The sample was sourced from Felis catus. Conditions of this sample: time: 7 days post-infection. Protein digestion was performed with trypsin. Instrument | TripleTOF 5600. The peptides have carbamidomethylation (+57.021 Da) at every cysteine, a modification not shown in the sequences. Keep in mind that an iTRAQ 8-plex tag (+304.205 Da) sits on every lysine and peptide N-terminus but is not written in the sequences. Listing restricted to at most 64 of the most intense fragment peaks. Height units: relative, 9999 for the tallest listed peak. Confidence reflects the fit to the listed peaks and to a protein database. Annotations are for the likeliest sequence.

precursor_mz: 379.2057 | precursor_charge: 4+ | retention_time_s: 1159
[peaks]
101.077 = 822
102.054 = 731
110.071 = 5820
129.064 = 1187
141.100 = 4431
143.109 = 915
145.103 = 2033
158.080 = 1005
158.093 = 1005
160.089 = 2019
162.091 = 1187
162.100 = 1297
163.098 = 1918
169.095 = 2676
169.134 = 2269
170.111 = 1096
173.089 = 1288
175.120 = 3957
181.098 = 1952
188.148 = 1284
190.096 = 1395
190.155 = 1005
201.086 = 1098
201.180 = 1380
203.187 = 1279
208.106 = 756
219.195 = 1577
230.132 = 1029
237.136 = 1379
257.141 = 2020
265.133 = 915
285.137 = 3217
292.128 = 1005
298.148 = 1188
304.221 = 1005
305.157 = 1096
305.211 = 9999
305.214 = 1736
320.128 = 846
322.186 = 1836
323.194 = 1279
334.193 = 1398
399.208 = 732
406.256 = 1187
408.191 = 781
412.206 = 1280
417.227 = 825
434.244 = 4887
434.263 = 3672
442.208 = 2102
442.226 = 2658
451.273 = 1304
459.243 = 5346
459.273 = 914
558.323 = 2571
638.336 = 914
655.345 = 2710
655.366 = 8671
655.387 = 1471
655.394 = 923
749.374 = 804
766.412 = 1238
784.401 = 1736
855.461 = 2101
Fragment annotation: 102.054 is E immonium, 110.071 is H immonium, 158.093 is y1-NH3, 175.120 is y1, 305.157 is y2-NH3, 305.214 is cleaved tag, 322.186 is y2, 406.256 is a1, 434.263 is b1, 442.226 is y3-NH3, 459.243 is y3, 558.323 is y4, 638.336 is y5-NH3, 655.366 is y5, 766.412 is y6-H2O, 784.401 is y6, 855.461 is y7
Proposed peptides:
1) EQPAEPVHFR 99%
PTMs: only the fixed ones; Chemical formula: C61[13C]7H104N19[15N]O19; Protein: Peptidase M1 leukotriene A4 hydrolase/aminopeptidase C-terminal domain-containing protein (RNPEP, A0ABI7YND1); Position in protein: 102-111; Neutral mass: 1512.794 Da; Residues whose order the peaks leave open: Q2-P3